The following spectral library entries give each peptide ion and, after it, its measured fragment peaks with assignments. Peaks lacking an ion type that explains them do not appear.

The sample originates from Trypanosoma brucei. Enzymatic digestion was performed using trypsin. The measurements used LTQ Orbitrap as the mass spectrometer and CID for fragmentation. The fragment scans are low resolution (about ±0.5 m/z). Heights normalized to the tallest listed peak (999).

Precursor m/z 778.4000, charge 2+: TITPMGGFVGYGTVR
[316.14,59](b3) [432.36,69](y4)
[595.46,44](y5) [621.11,997](y12++)
[652.60,123](y6) [653.52,29](y6 13C)
[671.62,999](y13++) [733.41,24](y7-H2O)
[751.49,154](y7) [752.49,27](y7 13C)
[769.43,300](parent-H2O++) [805.41,39](b8)
[886.51,56](b9-H2O) [887.64,40](b9-H2O 13C)
[898.58,29](y8) [904.34,84](b9)
[961.55,27](b10) [1012.74,105](y10)
[1013.69,22](y10 13C) [1124.57,32](b11)
[1240.64,333](y12) [1241.80,139](y12 13C)
[1341.70,40](y13) [1363.69,29](b14-H2O)
Assignment confidence: 0.99